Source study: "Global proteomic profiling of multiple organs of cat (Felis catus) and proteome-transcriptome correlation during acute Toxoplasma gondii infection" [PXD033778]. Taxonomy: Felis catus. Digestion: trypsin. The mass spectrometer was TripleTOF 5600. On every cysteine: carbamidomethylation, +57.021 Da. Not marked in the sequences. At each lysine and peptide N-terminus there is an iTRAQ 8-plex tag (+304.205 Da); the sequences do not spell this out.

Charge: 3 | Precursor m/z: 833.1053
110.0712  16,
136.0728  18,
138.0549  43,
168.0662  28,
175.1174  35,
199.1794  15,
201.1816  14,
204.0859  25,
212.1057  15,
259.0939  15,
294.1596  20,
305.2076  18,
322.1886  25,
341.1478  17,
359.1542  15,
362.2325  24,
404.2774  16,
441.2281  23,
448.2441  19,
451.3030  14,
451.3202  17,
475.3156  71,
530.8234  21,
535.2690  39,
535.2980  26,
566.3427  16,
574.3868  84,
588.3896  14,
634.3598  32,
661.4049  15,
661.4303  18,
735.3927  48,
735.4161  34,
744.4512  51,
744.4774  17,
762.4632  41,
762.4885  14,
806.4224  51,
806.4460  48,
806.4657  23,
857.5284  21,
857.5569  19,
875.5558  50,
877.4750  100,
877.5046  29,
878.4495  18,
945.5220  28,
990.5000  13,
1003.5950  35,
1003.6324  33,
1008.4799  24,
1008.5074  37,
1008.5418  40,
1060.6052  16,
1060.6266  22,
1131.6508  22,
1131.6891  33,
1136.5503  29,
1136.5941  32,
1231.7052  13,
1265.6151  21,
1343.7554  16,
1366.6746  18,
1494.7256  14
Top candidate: GLVSTLQGATEQMAATVSSSVR
Conf.: very strong
Alternative assignments: nothing close
Monoisotopic mass: 2496.3161 Da | Mass error: -8.8 ppm | Explained intensity: 51% | Protein match: Enhancer of mRNA-decapping protein 4 (EDC4, A0ABI7W8D3) | Observed mass: 2496.294 Da | Order not shown by the fragments: V17-S18, S19-V21
Fragment annotation: y1 (175.1174) | y4 (448.2441) | y6 (634.3598) | y7 (735.3927) | y8 (806.4460) | y9 (877.4750) | y10 (1008.5074) | y11 (1136.5941) | y12 (1265.6151) | y13 (1366.6746) | y15 (1494.7256) | b1 (362.2325) | b2 (475.3156) | b3 (574.3868) | b4 (661.4303) | b5 (762.4632) | b6 (875.5558) | b7 (1003.5950) | b8 (1060.6266) | b9 (1131.6508) | y10-H2O (990.5000) | b5-H2O (744.4512) | b6-H2O (857.5284) | b11-H2O (1343.7554) | internal TEQ-H2O (341.1478) | internal TEQ (359.1542)